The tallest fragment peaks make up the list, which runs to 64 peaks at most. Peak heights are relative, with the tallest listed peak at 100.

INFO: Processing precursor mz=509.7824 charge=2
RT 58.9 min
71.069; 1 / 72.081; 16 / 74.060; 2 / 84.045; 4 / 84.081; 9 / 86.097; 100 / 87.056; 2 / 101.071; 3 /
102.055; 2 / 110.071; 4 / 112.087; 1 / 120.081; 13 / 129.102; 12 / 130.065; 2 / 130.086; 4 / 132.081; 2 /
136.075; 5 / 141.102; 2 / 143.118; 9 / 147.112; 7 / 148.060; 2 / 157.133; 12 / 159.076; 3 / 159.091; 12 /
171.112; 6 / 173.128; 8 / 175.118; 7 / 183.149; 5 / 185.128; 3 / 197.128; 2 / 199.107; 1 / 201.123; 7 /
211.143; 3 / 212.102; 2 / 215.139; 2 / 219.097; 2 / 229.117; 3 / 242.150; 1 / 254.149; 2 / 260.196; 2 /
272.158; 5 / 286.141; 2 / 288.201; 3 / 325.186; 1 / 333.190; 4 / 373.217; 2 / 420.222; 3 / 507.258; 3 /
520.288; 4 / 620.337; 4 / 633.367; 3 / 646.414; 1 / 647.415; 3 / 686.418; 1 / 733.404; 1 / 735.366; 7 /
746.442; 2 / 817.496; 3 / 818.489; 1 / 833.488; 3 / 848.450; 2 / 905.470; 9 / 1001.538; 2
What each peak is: y1 +K = 147.112; y2 +W = 333.190; y3 +S = 420.222; y4 +S = 507.258; y5 +L = 620.337; y6 +D = 735.366; y7 +L = 848.450; y8 +G = 905.470; b2 +LG = 171.112; y1-18 = 129.102; y1-17 = 130.086; a2 = 143.118; LD internal = 229.117; GLD internal = 286.141; immonium K-17 = 84.081; immonium L/I = 86.097; immonium W = 159.091
Top candidate: LGLDLSSWK
P(correct): 99%
PTMs: none
Calculated monoisotopic mass: 1017.5495 Da
Cleavages seen: 8 of 8
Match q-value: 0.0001
Source protein: Carrier domain-containing protein (PTTT1_LOCUS24801, A0A8J9S718)
Location: 798-806
Measured neutral mass: 1017.550 Da
Order taken from the database: none
Probably mixed in: SLALLFPTR (2+, m/z 509.31): y1 = 175.118; b2 = 201.123; b3 = 272.158; y3 = 373.217; y4 = 520.288; y5 = 633.367

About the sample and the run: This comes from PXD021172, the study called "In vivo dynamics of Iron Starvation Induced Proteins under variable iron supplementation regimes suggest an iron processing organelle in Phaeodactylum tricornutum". The sample under study is from Phaeodactylum tricornutum. The digesting enzyme was trypsin. Measurements were performed with Q Exactive Plus as the instrument.